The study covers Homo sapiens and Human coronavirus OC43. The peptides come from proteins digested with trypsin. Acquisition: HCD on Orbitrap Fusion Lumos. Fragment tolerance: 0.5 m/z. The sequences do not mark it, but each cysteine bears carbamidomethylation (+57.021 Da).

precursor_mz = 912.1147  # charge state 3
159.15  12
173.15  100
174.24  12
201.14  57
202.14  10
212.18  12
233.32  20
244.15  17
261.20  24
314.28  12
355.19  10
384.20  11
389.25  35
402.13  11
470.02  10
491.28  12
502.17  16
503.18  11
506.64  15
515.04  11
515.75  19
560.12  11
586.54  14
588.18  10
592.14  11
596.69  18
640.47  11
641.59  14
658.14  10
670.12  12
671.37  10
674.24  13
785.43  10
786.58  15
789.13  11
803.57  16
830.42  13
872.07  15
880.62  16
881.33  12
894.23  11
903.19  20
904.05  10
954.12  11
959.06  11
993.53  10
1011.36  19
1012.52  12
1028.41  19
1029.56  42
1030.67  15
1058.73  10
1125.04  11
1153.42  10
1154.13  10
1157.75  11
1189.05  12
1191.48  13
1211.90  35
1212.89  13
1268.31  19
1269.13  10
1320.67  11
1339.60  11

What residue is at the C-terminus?
K = lysine.

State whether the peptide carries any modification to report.
None to report.

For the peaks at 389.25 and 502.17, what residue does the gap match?
The match is leucine or isoleucine (L/I): gap 112.92, residue mass 113.08.

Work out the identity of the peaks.
a2 at 173.15; b2 at 201.14; y4 at 389.25; y2 at 261.20; y10 at 1028.41; y8 at 803.57; y17 2+ at 880.62; y5 at 502.17; y15 2+ at 786.58; y7 or y19 3+ at 674.24; b3 at 314.28; y10 2+ at 515.04; y21 2+ at 1125.04; y18 2+ at 954.12; y8-H2O at 785.43

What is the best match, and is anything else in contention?
SLLDGTQLFTSHDYGAPQEATLGANK 99%

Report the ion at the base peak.
m/z 173.15 represents a2, namely the first 2 residues (SL), charge 1+, minus CO.

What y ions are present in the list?
y2, y4, y5, y8, y10, y15, y17, y18 and y21.

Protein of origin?
Peptidyl-prolyl cis-trans isomerase FKBP10 (FKBP10, Q96AY3, Homo sapiens), residues 409 to 434.